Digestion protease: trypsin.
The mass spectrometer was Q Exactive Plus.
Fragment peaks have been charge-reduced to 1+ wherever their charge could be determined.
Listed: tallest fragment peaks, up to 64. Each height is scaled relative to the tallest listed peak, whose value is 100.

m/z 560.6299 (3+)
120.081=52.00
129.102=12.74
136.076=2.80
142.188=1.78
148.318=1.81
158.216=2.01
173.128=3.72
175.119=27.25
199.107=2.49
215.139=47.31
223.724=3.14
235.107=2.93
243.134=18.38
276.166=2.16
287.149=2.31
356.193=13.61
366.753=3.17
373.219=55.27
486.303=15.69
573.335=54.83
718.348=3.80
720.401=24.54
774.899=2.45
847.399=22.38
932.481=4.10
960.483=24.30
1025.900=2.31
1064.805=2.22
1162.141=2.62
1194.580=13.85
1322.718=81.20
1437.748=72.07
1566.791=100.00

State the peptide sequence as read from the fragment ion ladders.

Given a precursor m/z of 560.6299 and a charge of 3+, the neutral mass equals 1678.868 Da.

From a start of water plus a proton (19.018), the y ions read from the C-terminal end:
y1 175.119: +156.101 = R
y2 276.166: +101.047 = T
y3 373.219: +97.053 = P
y4 486.303: +113.084 = L/I
y5 573.335: +87.032 = S
y6 720.401: +147.066 = F
y(n) 1322.718: +602.317 = a stretch that the mass alone does not identify
y(n) 1437.748: +115.030 = D
y(n) 1566.791: +129.043 = E
The last y ion falls 113.08 short of MH+, which corresponds to L/I

b ions read from the N-terminal end; the starting point is a proton (1.007):
b2 243.134: +242.127 = a mass that would fit E + L/I, or K + N
b(n) 847.399: +604.265 = a stretch that the mass alone does not identify
b(n) 960.483: +113.084 = L/I
b(n) 1194.580: +234.097 = a mass that would fit A + Y, or F + S, or H + P

From b 847.399, y 1322.718 and the neutral mass: 489.23 = a stretch that the mass alone does not identify

The steps fix LED(489.23 Da)LFSLPTR, where a mass stands for residues that they leave open. L = Leu or Ile.

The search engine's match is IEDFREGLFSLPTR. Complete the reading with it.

489.23: FREG, 489.234 by calculation
Its calculated mass is 1678.868 Da, and the precursor gives 1678.868.

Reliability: almost certain
Fragment assignments: 1566.791 y13, 1322.718 y11, 1437.748 y12, 373.219 y3, 573.335 y5, 120.081 Imm-F, 215.139 a2, 175.119 y1, 720.401 y6, 960.483 b8, 847.399 b7, 243.134 b2, 486.303 y4, 1194.580 b10, 356.193 y3-NH3, 932.481 a8, 235.107 internal FS, 199.107 internal PT, 774.899 y13-H2O^2, 276.166 y2